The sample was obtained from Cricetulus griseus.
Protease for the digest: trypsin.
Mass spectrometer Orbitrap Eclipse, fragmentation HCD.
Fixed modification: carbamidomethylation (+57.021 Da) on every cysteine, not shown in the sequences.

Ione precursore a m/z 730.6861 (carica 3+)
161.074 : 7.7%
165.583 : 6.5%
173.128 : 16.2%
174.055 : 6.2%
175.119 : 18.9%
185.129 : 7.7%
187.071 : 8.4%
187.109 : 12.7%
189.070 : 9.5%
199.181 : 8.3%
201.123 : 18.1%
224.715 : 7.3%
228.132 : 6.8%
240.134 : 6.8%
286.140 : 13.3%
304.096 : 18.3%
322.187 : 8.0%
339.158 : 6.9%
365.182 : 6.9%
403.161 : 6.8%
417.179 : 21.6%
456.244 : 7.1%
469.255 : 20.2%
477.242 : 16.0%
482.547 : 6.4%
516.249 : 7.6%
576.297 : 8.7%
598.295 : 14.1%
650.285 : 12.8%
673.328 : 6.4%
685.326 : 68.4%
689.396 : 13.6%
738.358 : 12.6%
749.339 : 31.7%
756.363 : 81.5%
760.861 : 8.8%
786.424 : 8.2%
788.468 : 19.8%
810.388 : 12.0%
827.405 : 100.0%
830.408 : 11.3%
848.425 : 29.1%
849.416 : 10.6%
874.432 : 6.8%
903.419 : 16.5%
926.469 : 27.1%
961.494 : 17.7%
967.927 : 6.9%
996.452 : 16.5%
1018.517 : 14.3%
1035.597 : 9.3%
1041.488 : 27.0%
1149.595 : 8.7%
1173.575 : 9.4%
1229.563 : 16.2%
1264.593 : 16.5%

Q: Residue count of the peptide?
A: Residues: 20.

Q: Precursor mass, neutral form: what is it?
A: It comes to 2189.036 Da, via (m/z − 1.00728) × 3.

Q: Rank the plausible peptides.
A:
1. AGYTEQVVIGMDVAASEFFR: almost certain

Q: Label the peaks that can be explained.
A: 175.119 is y1, 322.187 is y2, 469.255 is y3, 598.295 is y4, 685.326 is y5, 756.363 is y6, 827.405 is y7, 926.469 is y8, 1041.488 is y9, 1229.563 is y11, 650.285 is b6, 749.339 is b7, 848.425 is b8, 961.494 is b9, 1018.517 is b10, 1264.593 is b12, 738.358 is y6-H2O, 810.388 is y7-NH3, 830.408 is b8-H2O, 161.074 is GM-CO internal, 189.070 is GM internal, 228.132 is QV internal, 286.140 is DVA internal, 304.096 is GMD internal, 403.161 is GMDV internal, 417.179 is IGMD internal, 456.244 is EQVV internal

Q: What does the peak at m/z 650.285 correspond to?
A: m/z 650.285 is b6: the first 6 residues (AGYTEQ), charge 1+.